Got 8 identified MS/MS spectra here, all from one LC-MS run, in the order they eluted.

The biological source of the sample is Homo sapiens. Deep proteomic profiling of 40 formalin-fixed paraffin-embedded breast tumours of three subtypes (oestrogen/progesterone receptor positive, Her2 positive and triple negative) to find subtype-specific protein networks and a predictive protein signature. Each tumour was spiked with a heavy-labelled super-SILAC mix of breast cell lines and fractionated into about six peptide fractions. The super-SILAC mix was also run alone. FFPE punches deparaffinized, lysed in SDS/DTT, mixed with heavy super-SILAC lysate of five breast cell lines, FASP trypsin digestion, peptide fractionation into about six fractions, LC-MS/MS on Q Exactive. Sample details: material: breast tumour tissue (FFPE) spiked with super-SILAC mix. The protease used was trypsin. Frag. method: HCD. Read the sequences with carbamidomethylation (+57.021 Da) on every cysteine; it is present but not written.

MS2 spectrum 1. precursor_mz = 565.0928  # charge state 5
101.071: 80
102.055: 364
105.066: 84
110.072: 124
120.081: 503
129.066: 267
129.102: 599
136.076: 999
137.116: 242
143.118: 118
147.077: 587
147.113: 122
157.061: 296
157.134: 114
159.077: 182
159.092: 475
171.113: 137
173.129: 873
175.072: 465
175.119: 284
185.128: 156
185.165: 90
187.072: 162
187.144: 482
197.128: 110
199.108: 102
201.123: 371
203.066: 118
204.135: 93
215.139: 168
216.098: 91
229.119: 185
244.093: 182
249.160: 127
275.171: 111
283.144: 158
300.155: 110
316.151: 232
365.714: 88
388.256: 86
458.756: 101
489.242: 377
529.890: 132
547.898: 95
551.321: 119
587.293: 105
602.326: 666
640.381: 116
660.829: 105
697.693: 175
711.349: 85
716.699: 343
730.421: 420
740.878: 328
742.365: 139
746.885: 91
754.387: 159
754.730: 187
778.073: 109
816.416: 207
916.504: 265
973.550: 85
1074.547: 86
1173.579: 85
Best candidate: SSSLDALGPTRKEEEASFWKINAER
ID confidence: 90%
Competing matches: n/a
Protein's organism: Homo sapiens | Observed mass: 2820.428 Da
Ion assignments:
101.071: 80 ?
102.055: 364 immonium E
105.066: 84 ?
110.072: 124 ?
120.081: 503 immonium F
129.066: 267 ?
129.102: 599 ?
136.076: 999 ?
137.116: 242 ?
143.118: 118 ?
147.077: 587 a2
147.113: 122 ?
157.061: 296 b2-H2O
157.134: 114 ?
159.077: 182 ?
159.092: 475 immonium W
171.113: 137 ?
173.129: 873 ?
175.072: 465 b2
175.119: 284 y1
185.128: 156 ?
185.165: 90 ?
187.072: 162 ?
187.144: 482 ?
197.128: 110 ?
199.108: 102 ?
201.123: 371 ?
203.066: 118 ?
204.135: 93 ?
215.139: 168 ?
216.098: 91 ?
229.119: 185 ?
244.093: 182 b3-H2O
249.160: 127 ?
275.171: 111 ?
283.144: 158 ?
300.155: 110 LDA internal
316.151: 232 SLD internal
365.714: 88 y6(2+)
388.256: 86 ?
458.756: 101 y7(2+)
489.242: 377 y4
529.890: 132 ?
547.898: 95 ?
551.321: 119 ?
587.293: 105 ?
602.326: 666 y5
640.381: 116 ?
660.829: 105 ?
697.693: 175 y17(3+)
711.349: 85 ?
716.699: 343 y18(3+)
730.421: 420 y6
740.878: 328 ?
742.365: 139 ?
746.885: 91 ?
754.387: 159 ?
754.730: 187 ?
778.073: 109 y20(3+)
816.416: 207 b22(3+)
916.504: 265 y7
973.550: 85 ?
1074.547: 86 y18(2+)
1173.579: 85 ?

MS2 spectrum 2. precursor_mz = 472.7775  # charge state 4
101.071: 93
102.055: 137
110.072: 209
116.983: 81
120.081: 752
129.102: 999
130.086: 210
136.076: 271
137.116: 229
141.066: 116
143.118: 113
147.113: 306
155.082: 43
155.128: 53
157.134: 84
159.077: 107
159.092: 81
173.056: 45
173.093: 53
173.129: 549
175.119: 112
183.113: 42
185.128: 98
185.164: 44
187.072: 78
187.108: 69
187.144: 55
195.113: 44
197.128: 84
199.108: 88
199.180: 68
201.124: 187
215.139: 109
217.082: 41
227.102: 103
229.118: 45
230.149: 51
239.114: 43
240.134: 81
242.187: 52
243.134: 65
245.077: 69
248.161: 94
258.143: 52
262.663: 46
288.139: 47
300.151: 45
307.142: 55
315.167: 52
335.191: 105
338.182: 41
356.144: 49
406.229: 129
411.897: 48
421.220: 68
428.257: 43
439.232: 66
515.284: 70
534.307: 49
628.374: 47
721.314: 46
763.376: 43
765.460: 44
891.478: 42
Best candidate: SLKADLQKLKDELASTK
ID confidence: 99%
Competing matches: n/a
Protein's organism: Homo sapiens | Observed mass: 1887.081 Da
Ion assignments:
101.071: 93 immonium Q
102.055: 137 immonium E
110.072: 209 ?
116.983: 81 ?
120.081: 752 ?
129.102: 999 y1-H2O
130.086: 210 y1-NH3
136.076: 271 ?
137.116: 229 ?
141.066: 116 ?
143.118: 113 ?
147.113: 306 y1
155.082: 43 ?
155.128: 53 ?
157.134: 84 ?
159.077: 107 ?
159.092: 81 y3-H2O(2+)
173.056: 45 ?
173.093: 53 ?
173.129: 549 a2
175.119: 112 ?
183.113: 42 b2-H2O
185.128: 98 ?
185.164: 44 ?
187.072: 78 ?
187.108: 69 ?
187.144: 55 ?
195.113: 44 ?
197.128: 84 ?
199.108: 88 ?
199.180: 68 ?
201.124: 187 b2
215.139: 109 ?
217.082: 41 ?
227.102: 103 ?
229.118: 45 ?
230.149: 51 y2-H2O
239.114: 43 ?
240.134: 81 ?
242.187: 52 ?
243.134: 65 ?
245.077: 69 ?
248.161: 94 y2
258.143: 52 b5(2+)
262.663: 46 ?
288.139: 47 ?
300.151: 45 ?
307.142: 55 ?
315.167: 52 KAD internal
335.191: 105 y3
338.182: 41 ?
356.144: 49 ?
406.229: 129 y4
411.897: 48 ?
421.220: 68 ?
428.257: 43 ?
439.232: 66 ?
515.284: 70 b5
534.307: 49 ?
628.374: 47 b6
721.314: 46 ?
763.376: 43 y7
765.460: 44 ?
891.478: 42 y8

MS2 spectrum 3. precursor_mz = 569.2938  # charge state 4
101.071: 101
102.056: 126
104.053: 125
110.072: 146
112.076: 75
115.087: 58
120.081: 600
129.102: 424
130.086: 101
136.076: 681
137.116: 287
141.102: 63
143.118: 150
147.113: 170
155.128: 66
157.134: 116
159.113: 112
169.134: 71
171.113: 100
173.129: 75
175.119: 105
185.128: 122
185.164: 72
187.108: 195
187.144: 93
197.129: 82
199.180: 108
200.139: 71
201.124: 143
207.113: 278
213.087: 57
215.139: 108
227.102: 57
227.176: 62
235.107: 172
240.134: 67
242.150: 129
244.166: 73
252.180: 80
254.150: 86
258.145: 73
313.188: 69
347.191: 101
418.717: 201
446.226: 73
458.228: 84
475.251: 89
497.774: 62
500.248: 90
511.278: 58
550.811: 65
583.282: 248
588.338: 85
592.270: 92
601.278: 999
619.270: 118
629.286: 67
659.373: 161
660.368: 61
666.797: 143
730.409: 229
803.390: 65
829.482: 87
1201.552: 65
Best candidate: [+42.0106]-KSTDHPKYSDMIVAAIQAEK
ID confidence: 98%
Competing matches: n/a
Protein's organism: Homo sapiens | Observed mass: 2273.146 Da
Ion assignments:
101.071: 101 immonium Q
102.056: 126 immonium E
104.053: 125 immonium M
110.072: 146 immonium H
112.076: 75 ?
115.087: 58 ?
120.081: 600 ?
129.102: 424 y1-H2O
130.086: 101 y1-NH3
136.076: 681 immonium Y
137.116: 287 ?
141.102: 63 ?
143.118: 150 a1
147.113: 170 y1
155.128: 66 ?
157.134: 116 AI-CO internal
159.113: 112 ?
169.134: 71 ?
171.113: 100 b1
173.129: 75 ?
175.119: 105 ?
185.128: 122 AI internal
185.164: 72 ?
187.108: 195 ?
187.144: 93 ?
197.129: 82 ?
199.180: 108 ?
200.139: 71 ?
201.124: 143 ?
207.113: 278 ?
213.087: 57 ?
215.139: 108 ?
227.102: 57 ?
227.176: 62 ?
235.107: 172 ?
240.134: 67 b2-H2O
242.150: 129 IQ internal
244.166: 73 ?
252.180: 80 ?
254.150: 86 ?
258.145: 73 b2
313.188: 69 AIQ internal
347.191: 101 y3
418.717: 201 b7(2+)
446.226: 73 ?
458.228: 84 y4-NH3
475.251: 89 y4
497.774: 62 ?
500.248: 90 b8(2+)
511.278: 58 ?
550.811: 65 ?
583.282: 248 ?
588.338: 85 y5
592.270: 92 b10-H2O(2+)
601.278: 999 b10(2+)
619.270: 118 ?
629.286: 67 ?
659.373: 161 y6
660.368: 61 ?
666.797: 143 b11(2+)
730.409: 229 y7
803.390: 65 ?
829.482: 87 y8
1201.552: 65 b10

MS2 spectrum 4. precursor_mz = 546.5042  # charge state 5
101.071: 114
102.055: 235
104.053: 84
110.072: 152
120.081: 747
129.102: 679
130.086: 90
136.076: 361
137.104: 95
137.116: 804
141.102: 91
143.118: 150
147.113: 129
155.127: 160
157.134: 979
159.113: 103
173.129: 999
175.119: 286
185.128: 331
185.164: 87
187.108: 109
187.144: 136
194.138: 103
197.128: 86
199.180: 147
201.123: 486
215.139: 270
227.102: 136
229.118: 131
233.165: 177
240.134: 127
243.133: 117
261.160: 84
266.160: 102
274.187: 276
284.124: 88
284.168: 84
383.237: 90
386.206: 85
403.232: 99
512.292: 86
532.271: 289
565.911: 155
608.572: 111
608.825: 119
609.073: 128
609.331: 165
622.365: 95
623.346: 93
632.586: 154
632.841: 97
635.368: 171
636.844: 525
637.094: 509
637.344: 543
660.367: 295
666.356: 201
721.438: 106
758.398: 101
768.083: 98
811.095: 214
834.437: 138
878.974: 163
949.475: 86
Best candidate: AILEQNFRDLVRDLEKQKEEVR
ID confidence: 90%
Competing matches: n/a
Protein's organism: Homo sapiens | Observed mass: 2727.485 Da
Ion assignments:
101.071: 114 immonium Q
102.055: 235 immonium E
104.053: 84 ?
110.072: 152 ?
120.081: 747 immonium F
129.102: 679 ?
130.086: 90 ?
136.076: 361 ?
137.104: 95 ?
137.116: 804 ?
141.102: 91 ?
143.118: 150 ?
147.113: 129 ?
155.127: 160 ?
157.134: 979 a2
159.113: 103 ?
173.129: 999 ?
175.119: 286 y1
185.128: 331 b2
185.164: 87 ?
187.108: 109 ?
187.144: 136 ?
194.138: 103 ?
197.128: 86 ?
199.180: 147 ?
201.123: 486 ?
215.139: 270 ?
227.102: 136 ?
229.118: 131 ?
233.165: 177 ?
240.134: 127 ?
243.133: 117 ?
261.160: 84 ?
266.160: 102 ?
274.187: 276 y2
284.124: 88 ?
284.168: 84 ?
383.237: 90 ?
386.206: 85 y3-NH3
403.232: 99 y3
512.292: 86 ?
532.271: 289 y4
565.911: 155 ?
608.572: 111 ?
608.825: 119 ?
609.073: 128 ?
609.331: 165 ?
622.365: 95 ?
623.346: 93 ?
632.586: 154 ?
632.841: 97 ?
635.368: 171 ?
636.844: 525 ?
637.094: 509 ?
637.344: 543 y10(2+)
660.367: 295 y5
666.356: 201 ?
721.438: 106 ?
758.398: 101 ?
768.083: 98 y18(3+)
811.095: 214 y19(3+)
834.437: 138 ?
878.974: 163 y14(2+)
949.475: 86 ?

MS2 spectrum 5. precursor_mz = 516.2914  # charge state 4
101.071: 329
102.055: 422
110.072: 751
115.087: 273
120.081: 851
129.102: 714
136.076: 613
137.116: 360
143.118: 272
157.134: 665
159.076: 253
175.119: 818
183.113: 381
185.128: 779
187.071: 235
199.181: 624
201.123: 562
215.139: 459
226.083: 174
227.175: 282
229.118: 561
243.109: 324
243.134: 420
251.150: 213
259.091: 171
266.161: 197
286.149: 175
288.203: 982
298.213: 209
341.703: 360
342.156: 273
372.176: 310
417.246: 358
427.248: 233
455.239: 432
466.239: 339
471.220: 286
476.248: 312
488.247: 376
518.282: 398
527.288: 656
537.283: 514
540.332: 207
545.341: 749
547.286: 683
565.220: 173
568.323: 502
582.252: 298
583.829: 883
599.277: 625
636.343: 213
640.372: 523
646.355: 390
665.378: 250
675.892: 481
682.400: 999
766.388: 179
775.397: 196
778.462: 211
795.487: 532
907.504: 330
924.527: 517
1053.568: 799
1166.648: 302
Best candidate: LDAGNQLALIEELHKEIR
ID confidence: 99%
Competing matches: n/a
Protein's organism: Homo sapiens | Observed mass: 2061.136 Da
Ion assignments:
101.071: 329 immonium Q
102.055: 422 immonium E
110.072: 751 immonium H
115.087: 273 ?
120.081: 851 ?
129.102: 714 ?
136.076: 613 ?
137.116: 360 ?
143.118: 272 ?
157.134: 665 LA-CO internal
159.076: 253 DA-CO internal
175.119: 818 y1
183.113: 381 ?
185.128: 779 LA internal
187.071: 235 DA internal
199.181: 624 LI-CO internal
201.123: 562 a2
215.139: 459 IE-CO internal
226.083: 174 ?
227.175: 282 LI internal
229.118: 561 b2
243.109: 324 NQ internal
243.134: 420 IE internal
251.150: 213 LH internal
259.091: 171 EE internal
266.161: 197 HK internal
286.149: 175 ?
288.203: 982 y2
298.213: 209 LAL internal
341.703: 360 y5(2+)
342.156: 273 ?
372.176: 310 IEE internal
417.246: 358 y3
427.248: 233 y10(3+)
455.239: 432 ?
466.239: 339 ?
471.220: 286 b5
476.248: 312 ?
488.247: 376 ?
518.282: 398 y8-H2O(2+)
527.288: 656 y8(2+)
537.283: 514 ?
540.332: 207 ?
545.341: 749 y4
547.286: 683 ?
565.220: 173 ?
568.323: 502 ?
582.252: 298 b6-NH3
583.829: 883 y9(2+)
599.277: 625 b6
636.343: 213 ?
640.372: 523 y10(2+)
646.355: 390 ?
665.378: 250 y5-NH3
675.892: 481 y11(2+)
682.400: 999 y5
766.388: 179 ?
775.397: 196 ?
778.462: 211 y6-NH3
795.487: 532 y6
907.504: 330 y7-NH3
924.527: 517 y7
1053.568: 799 y8
1166.648: 302 y9

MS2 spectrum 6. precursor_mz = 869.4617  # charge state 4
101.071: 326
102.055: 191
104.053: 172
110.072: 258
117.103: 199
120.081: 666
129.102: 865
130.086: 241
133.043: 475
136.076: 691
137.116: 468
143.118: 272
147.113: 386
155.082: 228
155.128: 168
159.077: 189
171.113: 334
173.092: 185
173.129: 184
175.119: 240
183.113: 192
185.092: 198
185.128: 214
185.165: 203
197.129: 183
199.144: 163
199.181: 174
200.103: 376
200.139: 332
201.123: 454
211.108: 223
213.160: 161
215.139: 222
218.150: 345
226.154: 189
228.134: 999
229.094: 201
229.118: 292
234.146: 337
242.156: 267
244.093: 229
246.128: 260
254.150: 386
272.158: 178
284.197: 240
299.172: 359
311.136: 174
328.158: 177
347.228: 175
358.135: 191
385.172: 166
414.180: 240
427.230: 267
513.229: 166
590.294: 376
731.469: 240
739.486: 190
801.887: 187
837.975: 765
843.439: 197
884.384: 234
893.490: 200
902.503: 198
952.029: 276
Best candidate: VQAQYPGVCINNEVVEPSAEQIAKYKELVAK
ID confidence: 90%
Competing matches: n/a
Protein's organism: Homo sapiens | Observed mass: 3473.818 Da
Ion assignments:
101.071: 326 immonium Q
102.055: 191 immonium E
104.053: 172 ?
110.072: 258 ?
117.103: 199 ?
120.081: 666 ?
129.102: 865 y1-H2O
130.086: 241 y1-NH3
133.043: 475 immonium C(cam)
136.076: 691 immonium Y
137.116: 468 ?
143.118: 272 ?
147.113: 386 y1
155.082: 228 ?
155.128: 168 ?
159.077: 189 ?
171.113: 334 ?
173.092: 185 ?
173.129: 184 ?
175.119: 240 ?
183.113: 192 ?
185.092: 198 ?
185.128: 214 ?
185.165: 203 ?
197.129: 183 ?
199.144: 163 ?
199.181: 174 ?
200.103: 376 ?
200.139: 332 a2
201.123: 454 y2-NH3
211.108: 223 b2-NH3
213.160: 161 ?
215.139: 222 ?
218.150: 345 y2
226.154: 189 ?
228.134: 999 b2
229.094: 201 ?
229.118: 292 ?
234.146: 337 ?
242.156: 267 ?
244.093: 229 ?
246.128: 260 ?
254.150: 386 PGV internal
272.158: 178 ?
284.197: 240 LVA internal
299.172: 359 b3
311.136: 174 ?
328.158: 177 ?
347.228: 175 ?
358.135: 191 NNE internal
385.172: 166 EPSA internal
414.180: 240 PGVC internal
427.230: 267 b4
513.229: 166 PSAEQ internal
590.294: 376 b5
731.469: 240 ?
739.486: 190 ?
801.887: 187 ?
837.975: 765 y15(2+)
843.439: 197 b8
884.384: 234 ?
893.490: 200 y16-H2O(2+)
902.503: 198 y16(2+)
952.029: 276 y17(2+)

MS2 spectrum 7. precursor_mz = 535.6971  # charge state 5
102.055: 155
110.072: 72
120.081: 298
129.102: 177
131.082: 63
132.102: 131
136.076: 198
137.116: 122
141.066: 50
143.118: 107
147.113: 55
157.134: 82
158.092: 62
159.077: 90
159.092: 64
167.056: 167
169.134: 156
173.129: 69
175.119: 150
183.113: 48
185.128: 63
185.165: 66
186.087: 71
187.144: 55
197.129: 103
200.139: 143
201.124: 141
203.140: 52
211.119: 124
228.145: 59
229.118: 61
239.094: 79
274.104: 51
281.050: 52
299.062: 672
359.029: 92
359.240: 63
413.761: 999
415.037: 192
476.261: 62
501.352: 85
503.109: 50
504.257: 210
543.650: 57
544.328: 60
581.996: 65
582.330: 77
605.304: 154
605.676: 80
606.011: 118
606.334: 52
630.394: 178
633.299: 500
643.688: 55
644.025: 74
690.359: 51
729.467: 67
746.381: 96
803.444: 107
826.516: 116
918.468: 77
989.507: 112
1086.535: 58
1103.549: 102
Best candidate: ARFEELNADLFRGTLEPVEKALR
ID confidence: 90%
Competing matches: n/a
Protein's organism: Homo sapiens | Observed mass: 2673.449 Da
Ion assignments:
102.055: 155 immonium E
110.072: 72 ?
120.081: 298 immonium F
129.102: 177 ?
131.082: 63 ?
132.102: 131 ?
136.076: 198 ?
137.116: 122 ?
141.066: 50 ?
143.118: 107 ?
147.113: 55 ?
157.134: 82 ?
158.092: 62 y1-NH3
159.077: 90 ?
159.092: 64 ?
167.056: 167 ?
169.134: 156 ?
173.129: 69 ?
175.119: 150 y1
183.113: 48 ?
185.128: 63 ?
185.165: 66 ?
186.087: 71 ?
187.144: 55 ?
197.129: 103 ?
200.139: 143 ?
201.124: 141 ?
203.140: 52 ?
211.119: 124 b2-NH3
228.145: 59 b2
229.118: 61 ?
239.094: 79 ?
274.104: 51 ?
281.050: 52 ?
299.062: 672 ?
359.029: 92 ?
359.240: 63 y3
413.761: 999 ?
415.037: 192 ?
476.261: 62 a4
501.352: 85 ?
503.109: 50 ?
504.257: 210 b4
543.650: 57 y14(3+)
544.328: 60 ?
581.996: 65 y15(3+)
582.330: 77 y15(3+) iso1
605.304: 154 a5
605.676: 80 y16(3+)
606.011: 118 y16(3+) iso1
606.334: 52 ?
630.394: 178 ?
633.299: 500 b5
643.688: 55 y17(3+)
644.025: 74 y17(3+) iso1
690.359: 51 ?
729.467: 67 ?
746.381: 96 b6
803.444: 107 ?
826.516: 116 ?
918.468: 77 ?
989.507: 112 ?
1086.535: 58 ?
1103.549: 102 ?

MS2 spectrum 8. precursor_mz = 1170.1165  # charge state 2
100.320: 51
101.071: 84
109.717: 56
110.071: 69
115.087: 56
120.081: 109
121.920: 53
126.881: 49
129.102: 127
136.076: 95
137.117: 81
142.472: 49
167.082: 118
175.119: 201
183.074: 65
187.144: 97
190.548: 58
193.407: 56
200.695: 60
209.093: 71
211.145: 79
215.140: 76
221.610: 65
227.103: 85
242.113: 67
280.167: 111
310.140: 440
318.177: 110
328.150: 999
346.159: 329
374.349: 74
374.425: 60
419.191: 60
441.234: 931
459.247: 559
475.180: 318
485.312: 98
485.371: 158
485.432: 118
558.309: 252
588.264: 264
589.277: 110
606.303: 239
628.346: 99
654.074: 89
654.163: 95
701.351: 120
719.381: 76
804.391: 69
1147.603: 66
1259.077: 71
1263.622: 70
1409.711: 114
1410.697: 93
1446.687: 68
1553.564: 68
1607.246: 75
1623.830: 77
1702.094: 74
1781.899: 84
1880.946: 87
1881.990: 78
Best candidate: [+42.0106]-TTTLVSATIFDLSEVLCKGNK
ID confidence: 90%
Competing matches: n/a
Protein's organism: Homo sapiens | Observed mass: 2338.218 Da
Ion assignments:
100.320: 51 ?
101.071: 84 ?
109.717: 56 ?
110.071: 69 ?
115.087: 56 ?
120.081: 109 immonium F
121.920: 53 ?
126.881: 49 ?
129.102: 127 y1-H2O
136.076: 95 ?
137.117: 81 ?
142.472: 49 ?
167.082: 118 ?
175.119: 201 ?
183.074: 65 ?
187.144: 97 TL-CO internal
190.548: 58 ?
193.407: 56 ?
200.695: 60 ?
209.093: 71 ?
211.145: 79 ?
215.140: 76 TL internal
221.610: 65 ?
227.103: 85 b2-H2O
242.113: 67 ?
280.167: 111 ?
310.140: 440 ?
318.177: 110 y3
328.150: 999 b3-H2O
346.159: 329 b3
374.349: 74 ?
374.425: 60 ?
419.191: 60 ?
441.234: 931 b4-H2O
459.247: 559 b4
475.180: 318 ?
485.312: 98 ?
485.371: 158 ?
485.432: 118 ?
558.309: 252 b5
588.264: 264 ?
589.277: 110 y5-NH3
606.303: 239 y5
628.346: 99 ?
654.074: 89 ?
654.163: 95 ?
701.351: 120 ?
719.381: 76 y6
804.391: 69 ?
1147.603: 66 y10
1259.077: 71 ?
1263.622: 70 ?
1409.711: 114 y12
1410.697: 93 ?
1446.687: 68 ?
1553.564: 68 ?
1607.246: 75 ?
1623.830: 77 y14
1702.094: 74 ?
1781.899: 84 y16
1880.946: 87 y17
1881.990: 78 ?